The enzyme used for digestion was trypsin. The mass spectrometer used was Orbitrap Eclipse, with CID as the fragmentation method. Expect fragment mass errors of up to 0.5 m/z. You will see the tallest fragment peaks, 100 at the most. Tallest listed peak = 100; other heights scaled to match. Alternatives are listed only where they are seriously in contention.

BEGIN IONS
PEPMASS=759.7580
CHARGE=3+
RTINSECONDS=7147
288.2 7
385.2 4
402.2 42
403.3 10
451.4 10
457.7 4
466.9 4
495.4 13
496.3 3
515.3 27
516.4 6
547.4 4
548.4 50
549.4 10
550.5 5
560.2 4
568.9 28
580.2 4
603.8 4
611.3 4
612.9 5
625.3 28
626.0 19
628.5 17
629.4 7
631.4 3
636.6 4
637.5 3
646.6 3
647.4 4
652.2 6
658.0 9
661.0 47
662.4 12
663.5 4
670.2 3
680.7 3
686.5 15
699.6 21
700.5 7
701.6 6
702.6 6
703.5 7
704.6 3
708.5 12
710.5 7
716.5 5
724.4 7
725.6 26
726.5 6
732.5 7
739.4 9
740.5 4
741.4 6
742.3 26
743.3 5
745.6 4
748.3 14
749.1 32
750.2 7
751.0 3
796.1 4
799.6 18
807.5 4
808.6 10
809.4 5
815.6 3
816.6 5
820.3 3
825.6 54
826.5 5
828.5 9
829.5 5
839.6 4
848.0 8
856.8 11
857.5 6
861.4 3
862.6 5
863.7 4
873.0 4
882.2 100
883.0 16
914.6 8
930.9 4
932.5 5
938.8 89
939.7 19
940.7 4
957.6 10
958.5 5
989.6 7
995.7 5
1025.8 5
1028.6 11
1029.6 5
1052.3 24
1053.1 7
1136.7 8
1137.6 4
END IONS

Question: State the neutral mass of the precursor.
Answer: Multiplying (m/z − 1.00728) by 3 gives a neutral mass of 2276.252 Da.

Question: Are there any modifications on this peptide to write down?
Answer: Yes. The peptide carries the following: a TMTpro tag on the N-terminus.

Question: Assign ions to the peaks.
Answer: 288.2 = y2, 402.2 = y3, 515.3 = y4, 628.5 = y5, 828.5 = y7, 957.6 = y8, 1028.6 = y9, 732.5 = b4, 861.4 = b5, 932.5 = b6, 989.6 = b7, 495.4 = b7²⁺, 1136.7 = b8, 568.9 = b8²⁺, 625.3 = b9²⁺, 661.0 = b10²⁺, 725.6 = b11²⁺, 825.6 = b13²⁺, 882.2 = b14²⁺, 938.8 = b15²⁺, 1052.3 = b17²⁺, 739.4 = y6-H2O, 403.3 = y3 M+1, 516.4 = y4 M+1, 629.4 = y5 M+1, 829.5 = y7 M+1, 958.5 = y8 M+1, 1029.6 = y9 M+1, 1137.6 = b8 M+1

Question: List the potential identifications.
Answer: [TMTpro]-AVWAEAGFLAEAELLNLR (secure)

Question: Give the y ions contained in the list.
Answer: y2, y3, y4, y5, y7, y8 and y9.

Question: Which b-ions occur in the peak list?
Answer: b4, b5, b6, b7, b8, b9, b10, b11, b13, b14, b15 and b17.

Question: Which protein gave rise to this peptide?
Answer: Transketolase (TKT, P29401), residues 84 to 101.